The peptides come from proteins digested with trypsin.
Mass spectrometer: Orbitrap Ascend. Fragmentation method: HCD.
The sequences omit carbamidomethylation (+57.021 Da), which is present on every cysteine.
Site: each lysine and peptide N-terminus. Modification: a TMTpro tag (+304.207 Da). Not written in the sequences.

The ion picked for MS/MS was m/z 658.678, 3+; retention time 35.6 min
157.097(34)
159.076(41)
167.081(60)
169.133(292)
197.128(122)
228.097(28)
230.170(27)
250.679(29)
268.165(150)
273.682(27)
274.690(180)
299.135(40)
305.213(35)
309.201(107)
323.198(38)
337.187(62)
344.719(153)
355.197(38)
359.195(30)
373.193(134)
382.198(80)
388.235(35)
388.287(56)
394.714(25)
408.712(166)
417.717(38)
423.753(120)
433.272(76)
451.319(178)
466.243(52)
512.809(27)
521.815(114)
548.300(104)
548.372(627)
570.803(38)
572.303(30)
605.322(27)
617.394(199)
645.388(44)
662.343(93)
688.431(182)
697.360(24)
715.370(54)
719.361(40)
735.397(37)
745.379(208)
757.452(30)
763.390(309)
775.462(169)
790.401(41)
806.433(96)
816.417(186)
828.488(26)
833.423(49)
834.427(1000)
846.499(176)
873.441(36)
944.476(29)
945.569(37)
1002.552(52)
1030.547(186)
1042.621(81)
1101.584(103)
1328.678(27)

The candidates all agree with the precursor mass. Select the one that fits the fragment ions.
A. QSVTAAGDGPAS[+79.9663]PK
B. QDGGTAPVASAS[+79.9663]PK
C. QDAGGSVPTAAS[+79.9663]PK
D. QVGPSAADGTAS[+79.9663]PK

B
The matched b and y ions number 5 for A, 15 for B, 6 for C and 7 for D.

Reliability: 99%
Peak assignments:
159.076	GT internal
169.133	PV-CO internal
197.128	PV internal
268.165	APV internal
274.690	y2++
305.213	intact tag
309.201	y3-H3PO4++
344.719	y4-H3PO4++
355.197	PVAS internal
388.235	y5-H3PO4++
423.753	y6-H3PO4++
433.272	b1
451.319	y1
521.815	y8-H3PO4++
548.300	b2
548.372	y2
570.803	y8++
605.322	b3
617.394	y3-H3PO4
662.343	b4
688.431	y4-H3PO4
697.360	y3-H2O
715.370	y3
735.397	a5
745.379	b5-H2O
763.390	b5
775.462	y5-H3PO4
806.433	a6
816.417	b6-H2O
834.427	b6
846.499	y6-H3PO4
873.441	y5
944.476	y6
945.569	y7-H3PO4
1002.552	a8
1030.547	b8
1042.621	y8-H3PO4
1101.584	b9
1328.678	b12-H3PO4